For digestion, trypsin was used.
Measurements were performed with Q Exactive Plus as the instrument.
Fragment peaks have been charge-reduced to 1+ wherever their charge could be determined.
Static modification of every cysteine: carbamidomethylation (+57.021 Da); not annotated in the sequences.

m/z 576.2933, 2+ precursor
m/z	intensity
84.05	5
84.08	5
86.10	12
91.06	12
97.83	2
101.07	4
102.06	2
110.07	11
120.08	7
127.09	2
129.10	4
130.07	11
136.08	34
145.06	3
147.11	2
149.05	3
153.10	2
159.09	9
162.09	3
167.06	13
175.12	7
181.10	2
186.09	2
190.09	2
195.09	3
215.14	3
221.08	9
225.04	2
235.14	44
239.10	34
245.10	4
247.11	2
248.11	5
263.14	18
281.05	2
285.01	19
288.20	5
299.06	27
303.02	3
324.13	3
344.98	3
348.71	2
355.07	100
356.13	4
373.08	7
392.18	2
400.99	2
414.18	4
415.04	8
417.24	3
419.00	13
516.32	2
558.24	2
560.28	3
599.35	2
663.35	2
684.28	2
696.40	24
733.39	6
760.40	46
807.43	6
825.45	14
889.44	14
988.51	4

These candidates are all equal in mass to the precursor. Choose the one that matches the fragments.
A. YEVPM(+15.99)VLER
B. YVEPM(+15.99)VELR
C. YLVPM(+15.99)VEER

B, i.e. YVEPM(+15.99)VELR.

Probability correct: 99%
Peaks accounted for: y1 175.12; y2 288.20; y3 417.24; y4 516.32; y5 663.35; y6 760.40; y7 889.44; y8 988.51; b2 263.14; b3 392.18; y5-CH4SO 599.35; y6-CH4SO 696.40; y7-CH4SO 825.45; a2 235.14; imm(E-H2O) 84.05; imm(L/I) 86.10; imm(E) 102.06; imm(Y) 136.08